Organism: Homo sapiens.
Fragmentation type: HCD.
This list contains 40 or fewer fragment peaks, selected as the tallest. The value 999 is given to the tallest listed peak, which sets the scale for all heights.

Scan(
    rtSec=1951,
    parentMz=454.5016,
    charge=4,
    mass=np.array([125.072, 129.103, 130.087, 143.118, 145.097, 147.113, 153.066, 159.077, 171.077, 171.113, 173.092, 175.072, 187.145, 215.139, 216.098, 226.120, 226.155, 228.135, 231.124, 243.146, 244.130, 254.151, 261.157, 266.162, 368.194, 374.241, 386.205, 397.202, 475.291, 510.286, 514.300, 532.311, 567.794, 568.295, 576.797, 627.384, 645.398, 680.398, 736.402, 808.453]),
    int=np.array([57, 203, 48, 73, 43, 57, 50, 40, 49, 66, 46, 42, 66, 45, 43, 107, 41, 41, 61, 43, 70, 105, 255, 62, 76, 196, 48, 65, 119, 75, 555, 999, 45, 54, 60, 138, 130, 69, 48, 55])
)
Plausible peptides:
  KHMIGLQSSSTLGTLNK: 99%
Modifications: none; Molecular formula: C77H135N23O25S; Calculated monoisotopic mass: 1813.9720 Da; Precursor error: +2.9 ppm; Bonds covered: 11 of 16; Taxon: Homo sapiens; Residues whose order the peaks leave open: K1-H2, G5-L6, S8-T11
Peak assignments: 147.113 -> y1 | 261.157 -> y2 | 374.241 -> y3 | 475.291 -> y4 | 532.311 -> y5 | 645.398 -> y6 | 568.295 -> y11++ | 266.162 -> b2 | 397.202 -> b3 | 510.286 -> b4 | 680.398 -> b6 | 808.453 -> b7 | 129.103 -> y1-H2O | 130.087 -> y1-NH3 | 243.146 -> y2-H2O | 244.130 -> y2-NH3 | 514.300 -> y5-H2O | 627.384 -> y6-H2O | 125.072 -> b2-NH3++ | 576.797 -> b11-H2O++ | 143.118 -> IG-CO internal | 159.077 -> GT internal | 171.113 -> IG internal | 175.072 -> SS internal | 187.145 -> TL-CO internal | 215.139 -> TL internal | 216.098 -> QS internal | 228.135 -> LN internal | 386.205 -> GLQS internal